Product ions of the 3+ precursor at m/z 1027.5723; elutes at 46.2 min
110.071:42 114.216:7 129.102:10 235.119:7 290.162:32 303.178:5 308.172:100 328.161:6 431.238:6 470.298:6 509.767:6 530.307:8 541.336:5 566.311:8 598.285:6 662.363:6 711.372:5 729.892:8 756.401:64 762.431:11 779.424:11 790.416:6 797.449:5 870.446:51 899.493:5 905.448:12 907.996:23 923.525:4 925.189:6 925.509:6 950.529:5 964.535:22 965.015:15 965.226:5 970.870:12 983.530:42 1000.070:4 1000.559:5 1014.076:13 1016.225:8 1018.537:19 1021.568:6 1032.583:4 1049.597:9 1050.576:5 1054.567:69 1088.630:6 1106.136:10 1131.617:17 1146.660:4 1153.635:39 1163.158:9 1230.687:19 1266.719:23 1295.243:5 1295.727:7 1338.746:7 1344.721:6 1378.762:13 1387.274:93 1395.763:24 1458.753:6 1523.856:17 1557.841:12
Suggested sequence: GLHPSGLQDILVNNVKELVALNPEVQGAR, confident, 99%
Elemental formula: C135H226N40O42
Calculated mass: 3079.6778 Da
Error: +5.6 ppm
Intensity explained: 88%
From protein: Large ribosomal subunit protein eL32 (rpl32e, Q6LXD6)
Position in protein: 69-97
Observed mass: 3079.695 Da
Order taken from the database: G1-L2, S5-L7, P23-E24, G27-R29
Peak annotations:
b3: 308.172
y26++: 1387.274
y10: 1054.567
y7: 756.401
y8: 870.446
y9: 983.530
Imm-H: 110.071
y11: 1153.635
b3-H2O: 290.162
y13: 1395.763
y12: 1266.719
b17++: 907.996
b18++: 964.535
b10: 1018.537
b12: 1230.687
b11: 1131.617
y14: 1523.856
b19++: 1014.076
y26-NH3++: 1378.762
y27+++: 970.870
b15: 1557.841
b9: 905.448
b15++: 779.424
y14++: 762.431
b21++: 1106.136
b20++: 1049.597
b22++: 1163.158
b11++: 566.311
b14++: 729.892
y5: 530.307
HP internal: 235.119
y25++: 1338.746
y4: 431.238
prec-H2O+++: 1021.568
b7: 662.363
b8: 790.416
VNN internal: 328.161
b10++: 509.767
y20++: 1088.630
PSGLQD internal: 598.285
VKEL internal: 470.298
b13: 1344.721
y3: 303.178

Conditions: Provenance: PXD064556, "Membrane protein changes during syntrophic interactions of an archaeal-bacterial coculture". Organisms in this study: Nitratidesulfovibrio vulgaris str. Hildenborough and Methanococcus maripaludis S2. Conditions of this sample: treatment: monoculture; material: whole cells; medium: CCMA medium, anaerobic, 37 °C; time: stationary phase. Proteolytic enzyme: trypsin. Instrument used: Orbitrap Exploris 480. Fragmentation used: HCD.